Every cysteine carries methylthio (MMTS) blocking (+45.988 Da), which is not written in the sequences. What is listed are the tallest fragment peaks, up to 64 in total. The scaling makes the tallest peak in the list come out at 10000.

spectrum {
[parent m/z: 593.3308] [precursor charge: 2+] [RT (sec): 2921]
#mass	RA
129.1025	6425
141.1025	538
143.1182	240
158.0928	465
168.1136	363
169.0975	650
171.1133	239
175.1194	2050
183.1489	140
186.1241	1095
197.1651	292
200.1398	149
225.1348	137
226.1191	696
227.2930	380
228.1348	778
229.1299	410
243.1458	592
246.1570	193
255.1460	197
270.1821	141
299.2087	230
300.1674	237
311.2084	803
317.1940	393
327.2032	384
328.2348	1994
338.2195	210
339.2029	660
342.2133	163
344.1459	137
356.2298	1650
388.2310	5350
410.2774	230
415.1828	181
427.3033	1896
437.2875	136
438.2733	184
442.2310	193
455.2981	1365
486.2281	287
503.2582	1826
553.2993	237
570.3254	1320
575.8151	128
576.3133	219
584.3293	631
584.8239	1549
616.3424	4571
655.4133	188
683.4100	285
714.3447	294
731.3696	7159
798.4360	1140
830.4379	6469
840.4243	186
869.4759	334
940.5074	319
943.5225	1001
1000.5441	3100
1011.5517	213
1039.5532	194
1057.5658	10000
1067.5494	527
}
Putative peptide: KGGLVDIDAAAR - 0.99
Modifications: none
Monoisotopic mass: 1184.6513 Da
Error: -3.6 ppm
Explained intensity: 86%
Bond coverage: 11 of 11
Neutral mass: 1184.647 Da
Order taken from the database: none
Matched peaks: 143.1182 = internal-GL-CO; 158.0928 = y1-NH3; 168.1136 = b2-H2O; 169.0975 = b2-NH3; 171.1133 = internal-GL; 175.1194 = y1; 186.1241 = b2; 225.1348 = b3-H2O; 226.1191 = b3-NH3; 228.1348 = internal-GGL; 229.1299 = y2-NH3; 243.1458 = b3; 246.1570 = y2; 270.1821 = internal-GLV; 300.1674 = y3-NH3; 317.1940 = y3; 327.2032 = internal-GGLV; 328.2348 = a4; 338.2195 = b4-H2O; 339.2029 = b4-NH3; 344.1459 = internal-DID; 356.2298 = b4; 388.2310 = y4; 415.1828 = internal-DIDA; 427.3033 = a5; 437.2875 = b5-H2O; 438.2733 = b5-NH3; 455.2981 = b5; 486.2281 = y5-NH3; 503.2582 = y5; 553.2993 = b6-NH3; 570.3254 = b6; 584.3293 = parent-H2O++; 584.8239 = parent-NH3++; 616.3424 = y6; 655.4133 = a7; 683.4100 = b7; 714.3447 = y7-NH3; 731.3696 = y7; 798.4360 = b8; 830.4379 = y8; 869.4759 = b9; 940.5074 = b10; 943.5225 = y9; 1000.5441 = y10; 1011.5517 = b11; 1039.5532 = y11-H2O; 1057.5658 = y11

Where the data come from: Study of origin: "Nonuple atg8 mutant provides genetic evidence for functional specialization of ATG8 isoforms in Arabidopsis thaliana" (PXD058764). The sample originates from Arabidopsis thaliana. Enzymatic digestion was performed using trypsin. Peptides were fragmented with HCD and the spectra were recorded on Orbitrap Exploris 480.